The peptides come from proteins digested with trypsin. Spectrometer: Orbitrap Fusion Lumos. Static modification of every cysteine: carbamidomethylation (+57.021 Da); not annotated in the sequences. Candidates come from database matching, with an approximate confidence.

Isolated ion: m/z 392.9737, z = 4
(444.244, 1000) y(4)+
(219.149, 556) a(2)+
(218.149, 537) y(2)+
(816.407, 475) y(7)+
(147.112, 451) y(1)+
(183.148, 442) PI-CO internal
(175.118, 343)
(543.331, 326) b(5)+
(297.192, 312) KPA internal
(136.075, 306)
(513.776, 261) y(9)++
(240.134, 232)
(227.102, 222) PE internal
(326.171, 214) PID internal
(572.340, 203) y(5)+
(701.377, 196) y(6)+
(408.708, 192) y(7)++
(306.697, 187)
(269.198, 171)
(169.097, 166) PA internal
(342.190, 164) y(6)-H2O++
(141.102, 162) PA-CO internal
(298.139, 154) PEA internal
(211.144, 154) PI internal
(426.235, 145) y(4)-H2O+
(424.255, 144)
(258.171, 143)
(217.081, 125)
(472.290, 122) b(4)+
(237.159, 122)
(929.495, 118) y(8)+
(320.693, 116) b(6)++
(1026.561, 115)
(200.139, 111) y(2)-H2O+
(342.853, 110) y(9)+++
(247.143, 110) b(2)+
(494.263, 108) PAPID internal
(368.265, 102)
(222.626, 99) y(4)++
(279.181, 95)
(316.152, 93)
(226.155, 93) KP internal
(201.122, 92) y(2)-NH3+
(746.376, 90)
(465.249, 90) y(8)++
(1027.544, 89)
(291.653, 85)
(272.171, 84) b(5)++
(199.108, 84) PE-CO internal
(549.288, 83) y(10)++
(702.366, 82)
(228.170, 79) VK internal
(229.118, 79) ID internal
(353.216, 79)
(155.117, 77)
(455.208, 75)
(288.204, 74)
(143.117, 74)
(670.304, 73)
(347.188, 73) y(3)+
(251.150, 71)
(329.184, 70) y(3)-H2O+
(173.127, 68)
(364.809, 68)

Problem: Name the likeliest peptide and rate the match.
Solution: FVKPAPIDEKPEAK
How sure: very high, 99%
Could also be: none found

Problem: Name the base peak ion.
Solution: Assignment for m/z 444.244: y(4)+, i.e. the last 4 residues (PEAK), charge 1+.

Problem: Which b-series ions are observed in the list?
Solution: b2, b4, b5 and b6.